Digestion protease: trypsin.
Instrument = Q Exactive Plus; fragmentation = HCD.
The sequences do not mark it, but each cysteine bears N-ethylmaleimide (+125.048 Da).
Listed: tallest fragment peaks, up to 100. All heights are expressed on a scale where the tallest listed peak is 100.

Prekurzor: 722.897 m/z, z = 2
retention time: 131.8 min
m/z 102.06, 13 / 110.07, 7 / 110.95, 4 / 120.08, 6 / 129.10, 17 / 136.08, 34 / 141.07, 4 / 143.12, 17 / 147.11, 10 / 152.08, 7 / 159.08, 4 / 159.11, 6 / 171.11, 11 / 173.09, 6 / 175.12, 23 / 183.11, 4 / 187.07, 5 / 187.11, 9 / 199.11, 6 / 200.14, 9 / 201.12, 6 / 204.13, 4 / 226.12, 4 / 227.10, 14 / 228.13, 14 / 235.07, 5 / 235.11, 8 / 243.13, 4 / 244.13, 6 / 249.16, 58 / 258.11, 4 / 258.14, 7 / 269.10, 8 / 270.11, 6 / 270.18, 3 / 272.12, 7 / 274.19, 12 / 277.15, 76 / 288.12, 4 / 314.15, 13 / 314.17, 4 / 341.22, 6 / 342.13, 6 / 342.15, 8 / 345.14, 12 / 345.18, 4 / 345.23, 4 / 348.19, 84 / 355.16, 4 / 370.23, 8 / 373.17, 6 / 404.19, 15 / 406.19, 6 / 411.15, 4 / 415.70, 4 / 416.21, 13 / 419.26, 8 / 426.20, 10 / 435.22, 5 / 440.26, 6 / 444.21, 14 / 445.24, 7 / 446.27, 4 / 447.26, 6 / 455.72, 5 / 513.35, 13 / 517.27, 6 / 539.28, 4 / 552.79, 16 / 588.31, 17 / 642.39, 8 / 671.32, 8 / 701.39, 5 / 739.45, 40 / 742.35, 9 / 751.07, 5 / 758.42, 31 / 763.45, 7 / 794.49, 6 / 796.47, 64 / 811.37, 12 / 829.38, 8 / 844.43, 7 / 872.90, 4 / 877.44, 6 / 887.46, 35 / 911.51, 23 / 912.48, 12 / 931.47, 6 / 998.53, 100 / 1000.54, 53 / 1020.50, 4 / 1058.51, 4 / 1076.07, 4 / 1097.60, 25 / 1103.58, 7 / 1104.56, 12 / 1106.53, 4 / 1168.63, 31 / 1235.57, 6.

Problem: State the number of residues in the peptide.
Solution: It contains 14 residues.

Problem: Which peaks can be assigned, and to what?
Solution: 175.12: y1 | 274.19: y2 | 345.23: y3 | 642.39: y6 | 739.45: y7 | 370.23: y7(2+) | 796.47: y8 | 998.53: y10 | 1097.60: y11 | 1168.63: y12 | 277.15: b2 | 348.19: b3 | 447.26: b4 | 249.16: a2 | 419.26: a4 | 143.12: int AV-CO | 159.11: int VS-CO | 171.11: int AV | 183.11: int SL-H2O | 187.11: int VS | 201.12: int SL | 235.11: int YA | 258.14: int AVS | 270.11: int DGP | 373.17: int AVSD | 136.08: Y immonium

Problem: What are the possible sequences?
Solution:
1. LYAVSDGPPSLAVR | 0.99
Likely also present: ATDGVIEGIAIGGDR (2+), giving 173.09: b2 | 288.12: b3 | 345.14: b4 | 404.19: y4 | 444.21: b5 | 517.27: y5 | 588.31: y6 | 701.39: y7 | 758.42: y8 | 887.46: y9 | 1000.54: y10